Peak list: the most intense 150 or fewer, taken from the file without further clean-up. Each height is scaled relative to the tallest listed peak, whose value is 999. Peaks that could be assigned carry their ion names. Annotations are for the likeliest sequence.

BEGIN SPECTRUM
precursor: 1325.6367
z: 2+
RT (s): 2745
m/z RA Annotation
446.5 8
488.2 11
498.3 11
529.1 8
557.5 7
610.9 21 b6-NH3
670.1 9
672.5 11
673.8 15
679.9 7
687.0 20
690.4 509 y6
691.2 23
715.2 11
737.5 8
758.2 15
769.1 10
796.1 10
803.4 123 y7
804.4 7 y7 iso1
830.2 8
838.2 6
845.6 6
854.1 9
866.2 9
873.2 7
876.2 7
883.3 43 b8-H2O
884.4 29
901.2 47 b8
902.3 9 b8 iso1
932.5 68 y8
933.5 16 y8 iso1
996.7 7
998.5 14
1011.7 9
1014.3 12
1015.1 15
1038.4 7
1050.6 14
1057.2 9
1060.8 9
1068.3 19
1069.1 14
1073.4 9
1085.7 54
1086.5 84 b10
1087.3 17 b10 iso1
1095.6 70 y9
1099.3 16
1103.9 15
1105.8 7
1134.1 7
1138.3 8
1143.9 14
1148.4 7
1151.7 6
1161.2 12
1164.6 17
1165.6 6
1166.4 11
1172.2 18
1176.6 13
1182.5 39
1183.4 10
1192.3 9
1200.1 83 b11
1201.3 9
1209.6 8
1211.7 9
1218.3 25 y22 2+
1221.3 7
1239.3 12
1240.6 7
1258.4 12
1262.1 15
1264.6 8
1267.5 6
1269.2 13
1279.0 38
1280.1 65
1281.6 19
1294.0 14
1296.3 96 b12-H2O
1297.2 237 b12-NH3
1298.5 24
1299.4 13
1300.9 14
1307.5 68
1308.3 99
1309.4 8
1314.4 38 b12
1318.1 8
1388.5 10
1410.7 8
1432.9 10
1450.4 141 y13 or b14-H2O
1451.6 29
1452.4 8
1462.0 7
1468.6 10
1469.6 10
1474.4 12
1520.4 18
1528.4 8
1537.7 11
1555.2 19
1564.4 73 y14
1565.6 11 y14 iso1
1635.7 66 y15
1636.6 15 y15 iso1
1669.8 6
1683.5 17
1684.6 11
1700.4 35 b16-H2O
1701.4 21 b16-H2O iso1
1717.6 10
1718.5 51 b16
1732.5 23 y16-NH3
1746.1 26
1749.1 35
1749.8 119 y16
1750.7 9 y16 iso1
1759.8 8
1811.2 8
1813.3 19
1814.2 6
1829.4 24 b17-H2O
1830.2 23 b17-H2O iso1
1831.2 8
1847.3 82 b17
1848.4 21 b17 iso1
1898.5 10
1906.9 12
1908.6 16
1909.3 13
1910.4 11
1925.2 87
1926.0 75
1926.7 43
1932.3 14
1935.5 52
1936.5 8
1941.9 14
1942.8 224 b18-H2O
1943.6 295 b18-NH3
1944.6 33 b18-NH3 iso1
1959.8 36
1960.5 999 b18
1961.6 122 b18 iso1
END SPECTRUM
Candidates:
1. DVDNLASWNANNPGSYEIPFTVAR: 0.99
PTMs: none
Chemical formula: C117H172N32O39
Calculated monoisotopic mass: 2649.2459 Da
Precursor mass error: +4.9 ppm
Intensity explained: 68%
Backbone bonds with an ion: 10 of 23
From protein: Aconitate hydratase (Amuc_0904, B2UQK1)
Location: 60-83
Measured neutral mass: 2649.259 Da
Residues the ladder does not order: D1-V2, D3-W8, P13-S15, P19-R24

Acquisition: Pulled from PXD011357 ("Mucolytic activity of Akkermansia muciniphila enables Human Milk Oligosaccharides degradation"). The biological source of the sample is Akkermansia muciniphila ATCC BAA-835. The sample: strain: Muc T (ATCC BAA-835); material: cells; genotype: wild type; medium: basal medium with 0.5% purified mucin; time: 15 h. Protein digestion was performed with trypsin. Tandem mass spectra were obtained on LTQ Orbitrap by means of CID fragmentation. Low-resolution MS/MS; allow 0.5 m/z on fragment masses.